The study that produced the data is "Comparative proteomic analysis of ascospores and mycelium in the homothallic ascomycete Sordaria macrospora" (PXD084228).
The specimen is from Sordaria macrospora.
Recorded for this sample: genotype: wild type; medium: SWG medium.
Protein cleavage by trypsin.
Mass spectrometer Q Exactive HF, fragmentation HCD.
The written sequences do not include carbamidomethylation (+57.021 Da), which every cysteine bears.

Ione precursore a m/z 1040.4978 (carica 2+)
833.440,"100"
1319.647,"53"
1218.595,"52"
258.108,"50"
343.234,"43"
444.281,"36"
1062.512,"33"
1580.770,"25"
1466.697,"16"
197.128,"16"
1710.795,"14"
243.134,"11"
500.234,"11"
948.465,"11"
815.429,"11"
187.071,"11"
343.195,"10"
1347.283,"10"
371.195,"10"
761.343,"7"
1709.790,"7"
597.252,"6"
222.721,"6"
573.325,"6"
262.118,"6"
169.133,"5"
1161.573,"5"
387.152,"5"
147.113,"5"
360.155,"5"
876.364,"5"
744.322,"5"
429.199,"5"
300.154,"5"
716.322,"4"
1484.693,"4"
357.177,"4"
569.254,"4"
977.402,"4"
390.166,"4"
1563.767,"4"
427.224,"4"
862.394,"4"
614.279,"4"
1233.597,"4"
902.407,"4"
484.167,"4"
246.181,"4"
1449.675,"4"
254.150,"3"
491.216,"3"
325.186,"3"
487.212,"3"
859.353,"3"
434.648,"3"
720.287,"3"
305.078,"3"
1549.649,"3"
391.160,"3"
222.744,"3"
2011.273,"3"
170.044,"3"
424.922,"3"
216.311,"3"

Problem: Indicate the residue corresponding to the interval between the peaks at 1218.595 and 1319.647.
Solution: Here the gap is 101.052, a match for threonine (T) with its residue mass of 101.048.

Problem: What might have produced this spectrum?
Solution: AGEIENFTGVNDPYETPVK
Chance of being right: 99%

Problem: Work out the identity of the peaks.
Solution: y1 = 147.113, y2 = 246.181, y3 = 343.234, y4 = 444.281, y5 = 573.325, y7 = 833.440, y8 = 948.465, y9 = 1062.512, y10 = 1161.573, y11 = 1218.595, y12 = 1319.647, y14 = 1580.770, y15 = 1709.790, b3 = 258.108, b4 = 371.195, b5 = 500.234, b6 = 614.279, b7 = 761.343, b8 = 862.394, y7-H2O = 815.429, y13-NH3 = 1449.675, b6-NH3 = 597.252, b7-NH3 = 744.322, a4 = 343.195, internal-PV-CO = 169.133, internal-GE = 187.071, internal-PV = 197.128, internal-EI = 243.134, internal-NF = 262.118, internal-GEI = 300.154, internal-IEN = 357.177, internal-PYE = 390.166, internal-ENF = 391.160, internal-GEIE = 429.199, internal-PYET = 491.216

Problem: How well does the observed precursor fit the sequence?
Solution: Since the calculated m/z is 1040.4971, the error works out to +0.7 ppm.

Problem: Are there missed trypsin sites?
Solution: Zero.

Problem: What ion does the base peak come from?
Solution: The peak at m/z 833.440 is the ion y7, which here means the last 7 residues (PYETPVK), charge 1+.